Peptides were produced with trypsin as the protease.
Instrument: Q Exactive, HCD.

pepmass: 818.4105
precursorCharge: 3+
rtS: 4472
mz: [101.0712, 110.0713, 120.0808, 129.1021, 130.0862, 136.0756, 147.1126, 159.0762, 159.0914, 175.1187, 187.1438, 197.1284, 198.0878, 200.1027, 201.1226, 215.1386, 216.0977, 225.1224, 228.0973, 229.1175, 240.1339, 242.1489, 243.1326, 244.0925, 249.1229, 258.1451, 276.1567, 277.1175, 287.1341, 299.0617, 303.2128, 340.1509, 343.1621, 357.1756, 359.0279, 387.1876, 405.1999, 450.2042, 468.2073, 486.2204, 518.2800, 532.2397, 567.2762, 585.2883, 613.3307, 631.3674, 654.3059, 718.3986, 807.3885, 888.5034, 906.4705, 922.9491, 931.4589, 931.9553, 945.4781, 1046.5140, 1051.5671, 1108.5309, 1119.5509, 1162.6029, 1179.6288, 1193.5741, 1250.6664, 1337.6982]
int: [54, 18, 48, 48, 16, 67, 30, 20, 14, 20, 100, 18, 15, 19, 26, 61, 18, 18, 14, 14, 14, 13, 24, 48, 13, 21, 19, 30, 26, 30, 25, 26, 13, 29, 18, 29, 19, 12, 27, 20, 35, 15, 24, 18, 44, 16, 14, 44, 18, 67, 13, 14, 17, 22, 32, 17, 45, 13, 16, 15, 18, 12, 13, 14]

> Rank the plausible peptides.
ELDQVSSASAQSAQYGLSLLEEK
Confidence: 90%

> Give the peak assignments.
Q immonium = 101.0712, y1-H2O = 129.1021, y1-NH3 = 130.0862, Y immonium = 136.0756, y1 = 147.1126, internal SA = 159.0762, internal QS-H2O = 198.0878, internal AQ = 200.1027, internal LS = 201.1226, a2 = 215.1386, internal QS = 216.0977, b2-H2O = 225.1224, internal LD = 229.1175, b2 = 243.1326, internal DQ = 244.0925, y2-H2O = 258.1451, y2 = 276.1567, internal SAQ = 287.1341, b3-H2O = 340.1509, internal DQV = 343.1621, internal LDQ = 357.1756, y3-H2O = 387.1876, y3 = 405.1999, b4-H2O = 468.2073, b4 = 486.2204, y4 = 518.2800, b5-H2O = 567.2762, b5 = 585.2883, y5 = 631.3674, b6-H2O = 654.3059, y6 = 718.3986, y8 = 888.5034, y9 = 1051.5671, y10 = 1179.6288, y11 = 1250.6664, y12 = 1337.6982

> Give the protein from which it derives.
Protein bicaudal D (BicD, P16568), residues 28 to 50.

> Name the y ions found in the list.
y1, y2, y3, y4, y5, y6, y8, y9, y10, y11 and y12.

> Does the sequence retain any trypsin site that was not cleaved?
No missed sites.

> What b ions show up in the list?
b2, b4 and b5.